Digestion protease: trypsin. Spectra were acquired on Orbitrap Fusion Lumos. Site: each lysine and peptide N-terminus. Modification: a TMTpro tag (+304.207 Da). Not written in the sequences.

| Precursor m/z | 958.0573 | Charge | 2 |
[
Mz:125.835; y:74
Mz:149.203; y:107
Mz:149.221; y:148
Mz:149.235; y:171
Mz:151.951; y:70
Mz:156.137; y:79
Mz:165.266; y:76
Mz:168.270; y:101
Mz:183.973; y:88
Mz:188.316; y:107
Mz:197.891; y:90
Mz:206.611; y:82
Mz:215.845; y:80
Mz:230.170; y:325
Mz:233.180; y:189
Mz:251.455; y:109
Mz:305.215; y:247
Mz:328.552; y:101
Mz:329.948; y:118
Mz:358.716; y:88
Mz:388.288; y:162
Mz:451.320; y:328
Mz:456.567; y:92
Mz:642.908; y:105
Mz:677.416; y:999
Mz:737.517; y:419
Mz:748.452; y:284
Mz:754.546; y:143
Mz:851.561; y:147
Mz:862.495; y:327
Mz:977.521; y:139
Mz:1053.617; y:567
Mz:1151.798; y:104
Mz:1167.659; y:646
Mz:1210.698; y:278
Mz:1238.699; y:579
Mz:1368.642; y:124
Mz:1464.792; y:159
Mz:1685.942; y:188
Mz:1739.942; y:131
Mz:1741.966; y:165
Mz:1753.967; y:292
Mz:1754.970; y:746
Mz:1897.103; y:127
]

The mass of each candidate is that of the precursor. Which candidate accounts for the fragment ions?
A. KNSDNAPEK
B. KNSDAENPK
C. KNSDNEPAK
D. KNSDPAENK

A. Matched b and y ions: 11 for A, 7 for B, 9 for C and 7 for D.

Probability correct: 99%
What each peak is: 451.320 y1; 677.416 y3; 748.452 y4; 862.495 y5; 977.521 y6; 737.517 b1; 851.561 b2; 1053.617 b4; 1167.659 b5; 1238.699 b6; 1464.792 b8; 1210.698 a6; 305.215 tag ion